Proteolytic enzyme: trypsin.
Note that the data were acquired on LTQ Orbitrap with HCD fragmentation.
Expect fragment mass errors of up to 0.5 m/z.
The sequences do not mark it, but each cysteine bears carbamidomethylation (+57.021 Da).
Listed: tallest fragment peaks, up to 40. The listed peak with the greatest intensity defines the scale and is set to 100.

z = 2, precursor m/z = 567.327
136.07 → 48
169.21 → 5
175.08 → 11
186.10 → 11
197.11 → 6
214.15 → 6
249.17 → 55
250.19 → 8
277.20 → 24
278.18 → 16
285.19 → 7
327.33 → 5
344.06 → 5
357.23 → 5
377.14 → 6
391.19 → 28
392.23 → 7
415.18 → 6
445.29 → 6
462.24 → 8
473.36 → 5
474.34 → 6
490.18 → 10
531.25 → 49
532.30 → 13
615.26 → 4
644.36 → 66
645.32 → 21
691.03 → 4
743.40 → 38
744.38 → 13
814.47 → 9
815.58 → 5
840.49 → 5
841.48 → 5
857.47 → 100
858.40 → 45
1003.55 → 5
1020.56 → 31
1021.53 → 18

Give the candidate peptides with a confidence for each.
IYNVIGWIR [confident]

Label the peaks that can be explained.
175.08 y1
474.34 y3
531.25 y4
644.36 y5
743.40 y6
857.47 y7
1020.56 y8
277.20 b2
391.19 b3
490.18 b4
840.49 y7-NH3
1003.55 y8-NH3
473.36 b4-NH3
249.17 a2
462.24 a4
136.07 Y immonium
392.23 b3 M+1
532.30 y4 M+1
645.32 y5 M+1
744.38 y6 M+1
858.40 y7 M+1
1021.53 y8 M+1

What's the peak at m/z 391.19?
You are looking at b3 at m/z 391.19, which corresponds to the first 3 residues (IYN), charge 1+.

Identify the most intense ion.
Peak m/z 857.47 -> y7: the last 7 residues (NVIGWIR), charge 1+.